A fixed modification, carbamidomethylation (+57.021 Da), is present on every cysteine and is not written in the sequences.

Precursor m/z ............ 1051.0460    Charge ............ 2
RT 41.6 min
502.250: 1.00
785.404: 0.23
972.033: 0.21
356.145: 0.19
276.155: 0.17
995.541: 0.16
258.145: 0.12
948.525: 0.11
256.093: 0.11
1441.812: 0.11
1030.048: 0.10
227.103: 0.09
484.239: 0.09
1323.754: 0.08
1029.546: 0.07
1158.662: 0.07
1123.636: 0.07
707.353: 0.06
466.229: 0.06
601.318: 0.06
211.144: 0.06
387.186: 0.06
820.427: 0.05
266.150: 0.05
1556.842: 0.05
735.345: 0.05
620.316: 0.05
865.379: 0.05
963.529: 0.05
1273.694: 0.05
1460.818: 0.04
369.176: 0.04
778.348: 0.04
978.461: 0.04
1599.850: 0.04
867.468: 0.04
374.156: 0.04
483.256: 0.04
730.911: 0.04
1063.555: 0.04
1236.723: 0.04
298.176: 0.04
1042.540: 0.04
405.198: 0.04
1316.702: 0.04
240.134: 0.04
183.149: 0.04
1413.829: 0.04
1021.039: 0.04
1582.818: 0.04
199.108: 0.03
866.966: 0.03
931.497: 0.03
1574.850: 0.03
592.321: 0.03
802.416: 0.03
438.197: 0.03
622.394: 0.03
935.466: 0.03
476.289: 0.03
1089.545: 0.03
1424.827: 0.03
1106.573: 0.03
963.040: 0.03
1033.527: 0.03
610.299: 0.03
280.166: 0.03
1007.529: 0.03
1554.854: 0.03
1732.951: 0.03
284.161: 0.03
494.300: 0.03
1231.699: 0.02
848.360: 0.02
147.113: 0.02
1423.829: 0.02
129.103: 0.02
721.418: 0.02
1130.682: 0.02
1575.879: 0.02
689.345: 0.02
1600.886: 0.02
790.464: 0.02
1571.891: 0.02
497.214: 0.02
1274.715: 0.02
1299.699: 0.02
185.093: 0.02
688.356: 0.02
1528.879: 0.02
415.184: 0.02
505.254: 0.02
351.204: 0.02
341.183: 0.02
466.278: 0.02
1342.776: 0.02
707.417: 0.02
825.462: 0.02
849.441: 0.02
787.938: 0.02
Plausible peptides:
* (carb)-DPLSANHSLKPLPSVPEEK | very high, 99%
PTMs: carbamylation on the N-terminus | Molecular formula: C92H149N25O31 | Precursor mass error: -3.7 ppm | Intensity explained: 69% | Bonds covered: 16 of 18 | Taxon: Homo sapiens | Precursor neutral mass: 2100.077 Da
What each peak is: 129.103 y1-H2O, 147.113 y1, 183.149 internal PL-CO, 185.093 internal PS, 199.108 internal PE-CO, 211.144 internal PL, 227.103 internal PE, 256.093 b2, 258.145 y2-H2O, 266.150 internal PSV-H2O, 276.155 y2, 280.166 internal PLS-H2O, 284.161 internal PSV, 298.176 internal PLS, 341.183 a3, 356.145 internal PEE, 369.176 b3, 387.186 y3-H2O, 405.198 y3, 438.197 b4-H2O, 466.278 internal HSLK, 483.256 internal PLSAN, 484.239 y4-H2O, 494.300 internal PLPSV, 502.250 y4, 601.318 y5, 620.316 internal PLSANH, 688.356 y6, 730.911 y13 2+, 778.348 b7, 785.404 y7, 787.938 y14 2+, 848.360 b8-NH3, 865.379 b8, 866.966 y16 2+, 867.468 y16 2+ isotope, 963.529 y18-NH3 2+, 972.033 y18 2+, 978.461 b9, 995.541 y9, 1042.540 precursor-NH3 2+, 1123.636 y10, 1236.723 y11, 1316.702 b12, 1323.754 y12, 1460.818 y13, 1556.842 y14-H2O, 1574.850 y14, 1582.818 b15-NH3, 1599.850 b15

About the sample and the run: Sample species: Homo sapiens. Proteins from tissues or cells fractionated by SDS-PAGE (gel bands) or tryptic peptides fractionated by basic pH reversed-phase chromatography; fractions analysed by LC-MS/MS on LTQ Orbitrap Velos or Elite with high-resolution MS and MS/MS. Recorded for this sample: clinical group: histologically normal; time: adult; material: monocytes; extract: basic reversed-phase peptide fractionation; method: basic reversed-phase fractionation, LTQ Orbitrap Elite; fraction: 09. Protein cleavage by trypsin. The experiment used HCD for fragmentation.